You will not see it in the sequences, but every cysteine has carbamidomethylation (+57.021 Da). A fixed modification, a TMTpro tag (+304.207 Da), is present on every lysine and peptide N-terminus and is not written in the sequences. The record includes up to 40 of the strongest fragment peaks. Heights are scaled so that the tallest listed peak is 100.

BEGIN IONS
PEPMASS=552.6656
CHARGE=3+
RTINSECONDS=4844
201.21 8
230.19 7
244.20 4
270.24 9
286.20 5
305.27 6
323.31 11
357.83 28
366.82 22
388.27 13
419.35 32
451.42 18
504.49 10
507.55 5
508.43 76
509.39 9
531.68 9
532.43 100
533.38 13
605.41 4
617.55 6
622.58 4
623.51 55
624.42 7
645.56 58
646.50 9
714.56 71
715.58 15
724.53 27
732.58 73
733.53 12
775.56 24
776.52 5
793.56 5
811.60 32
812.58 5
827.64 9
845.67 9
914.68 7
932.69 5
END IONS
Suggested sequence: NLISISTDGK
Estimated confidence: very high, 99%
Modifications: only the fixed ones
Molecular formula: C60[13C]14H128N14[15N]4O23
Calculated monoisotopic mass: 1654.9751 Da
Backbone bonds with an ion: 9 of 9
From protein: Cytoplasmic dynein 1 intermediate chain 2 (DYNC1I2, Q13409)
Protein positions: 397-406
Protein's organism: Homo sapiens
Precursor neutral mass: 1654.975 Da
Peptide ends: one end was not made by the enzyme
Residues whose order the peaks leave open: none
Fragment annotation: b2 = 532.43, y2 = 508.43, b4 = 732.58, b4-H2O = 714.56, b3 = 645.56, y3 = 623.51, y5 = 811.60, b1 = 419.35, y4 = 724.53, b4^2+ = 366.82, y1 = 451.42, b2 iso1 = 533.38, b4 iso1 = 733.53, b3^2+ = 323.31, a2 = 504.49, y2 iso1 = 509.39, b5-H2O = 827.64, b3 iso1 = 646.50, b5 = 845.67, y3 iso1 = 624.42, b6-H2O = 914.68, a3 = 617.55, y5 iso1 = 812.58, b6 = 932.69, y5-H2O = 793.56, y3-H2O = 605.41

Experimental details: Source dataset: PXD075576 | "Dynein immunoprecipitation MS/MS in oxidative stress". organism=Homo sapiens. The study examines how oxidative stress triggers dynein-driven perinuclear clustering of organelles and whether this changes dynein's protein interactions. Dynein was immunoprecipitated from human cells under oxidative stress and control conditions, and co-precipitated proteins were quantified by TMT multiplexing. Cleaved with trypsin. Peptides were fragmented with HCD and the spectra were recorded on Orbitrap Eclipse. Fragments were measured at unit resolution, so match them within 0.5 m/z.